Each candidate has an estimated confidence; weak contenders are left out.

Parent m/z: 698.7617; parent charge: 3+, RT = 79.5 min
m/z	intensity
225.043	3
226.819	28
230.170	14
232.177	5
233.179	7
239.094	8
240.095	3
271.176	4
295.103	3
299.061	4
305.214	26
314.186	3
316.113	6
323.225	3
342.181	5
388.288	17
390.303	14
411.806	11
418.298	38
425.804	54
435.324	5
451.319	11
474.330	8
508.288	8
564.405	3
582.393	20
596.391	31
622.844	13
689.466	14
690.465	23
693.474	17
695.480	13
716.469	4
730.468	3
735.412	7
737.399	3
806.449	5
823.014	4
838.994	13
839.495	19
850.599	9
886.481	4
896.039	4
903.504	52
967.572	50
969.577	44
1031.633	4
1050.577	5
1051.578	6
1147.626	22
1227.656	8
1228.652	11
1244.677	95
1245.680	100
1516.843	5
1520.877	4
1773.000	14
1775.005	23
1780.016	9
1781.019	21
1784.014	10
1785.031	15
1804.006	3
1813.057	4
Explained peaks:
508.288	y4
735.412	y6 +VQ
806.449	y7 +A
903.504	y8 +P
1050.577	y9 +F
1147.626	y10 +P
1244.677	y11 +P
622.844	y11 2+
838.994	y12 2+ +K[TMTpro]
418.298	b1 +[TMTpro]-L
850.599	b2 +K[TMTpro]
425.804	b2 2+
474.330	b3 2+ +P
596.391	b5 2+ +PF
271.176	y2-NH3
886.481	y8-NH3
1227.656	y11-NH3
390.303	a1
342.181	int PPF
305.214	intact tag
839.495	y12 2+ iso1
1051.578	y9 iso1
1228.652	y11-NH3 iso1
1245.680	y11 iso1
Interpretation: [TMTpro]-LK[TMTpro]PPFPAVQGYLR - almost certain
Theoretical neutral mass: 2093.2647 Da; Precursor error: -0.7 ppm; Backbone bonds with an ion: 8 of 12; Source protein: NADH-quinone oxidoreductase subunit F (nuoF, Q6MIR7); Position in protein: 189-201; Taxon: Bdellovibrio bacteriovorus; Precursor neutral mass: 2093.263 Da; Order taken from the database: V8-Q9, G10-R13

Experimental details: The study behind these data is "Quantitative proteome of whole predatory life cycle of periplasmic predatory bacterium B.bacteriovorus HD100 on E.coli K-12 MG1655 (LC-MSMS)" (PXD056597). This sample is of Bdellovibrio bacteriovorus HD100 origin. Sample details: strain: HD100 and K-12 MG1655; material: cell pellet; genotype: wild type; medium: Ca/HEPES buffer. The peptides come from proteins digested with trypsin. Analysis was carried out on Orbitrap Fusion Lumos.